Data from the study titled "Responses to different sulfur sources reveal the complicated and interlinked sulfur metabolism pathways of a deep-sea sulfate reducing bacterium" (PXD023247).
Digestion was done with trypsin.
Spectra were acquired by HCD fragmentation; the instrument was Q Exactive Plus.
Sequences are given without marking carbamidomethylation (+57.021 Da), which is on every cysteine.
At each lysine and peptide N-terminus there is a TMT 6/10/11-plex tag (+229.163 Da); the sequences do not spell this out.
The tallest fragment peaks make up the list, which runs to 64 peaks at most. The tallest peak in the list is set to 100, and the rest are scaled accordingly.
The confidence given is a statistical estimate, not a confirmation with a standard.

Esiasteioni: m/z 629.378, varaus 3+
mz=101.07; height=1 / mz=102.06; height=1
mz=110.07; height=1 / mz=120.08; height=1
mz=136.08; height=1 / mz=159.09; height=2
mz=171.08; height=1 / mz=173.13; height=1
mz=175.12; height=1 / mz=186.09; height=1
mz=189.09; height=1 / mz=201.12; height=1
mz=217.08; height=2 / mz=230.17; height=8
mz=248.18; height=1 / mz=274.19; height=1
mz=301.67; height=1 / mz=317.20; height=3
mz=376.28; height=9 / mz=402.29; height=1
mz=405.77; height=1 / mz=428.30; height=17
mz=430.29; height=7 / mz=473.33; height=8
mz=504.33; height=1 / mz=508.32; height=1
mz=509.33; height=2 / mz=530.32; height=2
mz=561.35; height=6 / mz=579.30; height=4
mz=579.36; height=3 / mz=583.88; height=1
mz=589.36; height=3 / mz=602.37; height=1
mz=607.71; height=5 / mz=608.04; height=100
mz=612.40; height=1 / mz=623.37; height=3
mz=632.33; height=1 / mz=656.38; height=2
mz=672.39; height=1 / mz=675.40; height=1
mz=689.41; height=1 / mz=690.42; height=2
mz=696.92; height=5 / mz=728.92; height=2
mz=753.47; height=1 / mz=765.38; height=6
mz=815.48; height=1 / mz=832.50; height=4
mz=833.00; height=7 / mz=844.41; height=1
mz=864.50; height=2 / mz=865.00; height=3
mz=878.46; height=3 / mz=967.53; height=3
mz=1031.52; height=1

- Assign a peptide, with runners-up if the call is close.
  SLPEM[Oxidation]IDILRPK
Assignment confidence: near certain

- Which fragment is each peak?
  608.04 is prec-CH4SO+++, 428.30 is y(5)++, 376.28 is y(1), 230.17 is whole tag, 473.33 is y(2), 430.29 is b(2), 696.92 is y(10)-CH4SO++, 967.53 is b(7)-CH4SO, 317.20 is b(1), 623.37 is prec-H2O+++, 509.33 is b(3)-H2O, 728.92 is y(10)++, 656.38 is b(4), 102.06 is imm(E), 1031.52 is b(7), 612.40 is y(3)-NH3, 402.29 is a(2)

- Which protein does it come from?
  2Fe-2S iron-sulfur cluster binding domain-containing protein (E8L03_11880, A0ABX6NH41), residues 584 to 595; the same sequence is also encoded elsewhere (other genes: 1).

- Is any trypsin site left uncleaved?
  Missed sites: 0.

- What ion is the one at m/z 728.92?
  The identity of the m/z 728.92 peak is y(10)++: the last 10 residues (PEMIDILRPK), charge 2+.